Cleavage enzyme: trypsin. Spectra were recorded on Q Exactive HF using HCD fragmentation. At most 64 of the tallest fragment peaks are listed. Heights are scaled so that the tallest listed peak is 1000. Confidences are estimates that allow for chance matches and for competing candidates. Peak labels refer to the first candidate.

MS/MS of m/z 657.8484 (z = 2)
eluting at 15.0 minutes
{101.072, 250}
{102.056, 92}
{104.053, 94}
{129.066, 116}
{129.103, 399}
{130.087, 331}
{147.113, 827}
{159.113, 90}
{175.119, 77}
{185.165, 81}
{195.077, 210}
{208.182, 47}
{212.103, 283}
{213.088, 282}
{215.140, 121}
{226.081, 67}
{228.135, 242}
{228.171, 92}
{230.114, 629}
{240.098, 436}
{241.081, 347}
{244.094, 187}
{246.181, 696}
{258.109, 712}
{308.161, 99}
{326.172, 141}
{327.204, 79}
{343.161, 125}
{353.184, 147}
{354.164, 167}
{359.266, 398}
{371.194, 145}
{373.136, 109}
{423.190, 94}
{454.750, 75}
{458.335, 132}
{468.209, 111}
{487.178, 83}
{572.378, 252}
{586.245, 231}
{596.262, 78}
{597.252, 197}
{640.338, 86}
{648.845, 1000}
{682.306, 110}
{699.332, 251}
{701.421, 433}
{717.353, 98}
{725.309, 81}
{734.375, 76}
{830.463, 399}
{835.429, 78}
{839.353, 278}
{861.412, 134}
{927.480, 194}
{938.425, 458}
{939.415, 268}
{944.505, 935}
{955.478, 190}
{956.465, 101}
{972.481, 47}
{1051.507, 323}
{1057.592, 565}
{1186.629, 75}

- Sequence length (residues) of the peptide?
  11 residues.

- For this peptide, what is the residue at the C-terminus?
  Lysine (K).

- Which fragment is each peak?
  {"101.072": "a1", "102.056": "immonium E", "129.103": "y1-H2O", "130.087": "y1-NH3", "147.113": "y1", "226.081": "int(NE-H2O)", "228.135": "int(IN)", "228.171": "y2-H2O", "230.114": "a2", "240.098": "b2-H2O", "241.081": "b2-NH3", "244.094": "int(NE)", "246.181": "y2", "258.109": "b2", "327.204": "int(NVI)", "343.161": "int(ENV)", "353.184": "b3-H2O", "354.164": "b3-NH3", "359.266": "y3", "371.194": "b3", "373.136": "int(NEE)", "458.335": "y4", "468.209": "b4-NH3", "487.178": "int(NEEN)", "572.378": "y5", "597.252": "b5-NH3", "648.845": "prec-H2O²⁺", "701.421": "y6", "725.309": "b6-H2O", "830.463": "y7", "839.353": "b7-H2O", "927.480": "y8-NH3", "938.425": "b8-H2O", "939.415": "b8-NH3", "944.505": "y8", "1051.507": "b9-H2O", "1057.592": "y9", "1186.629": "y10"}

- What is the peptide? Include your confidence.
  1) QEINEENVIVK, probability 99%

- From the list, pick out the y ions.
  y1, y2, y3, y4, y5, y6, y7, y8, y9 and y10.

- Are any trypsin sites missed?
  No missed cleavages.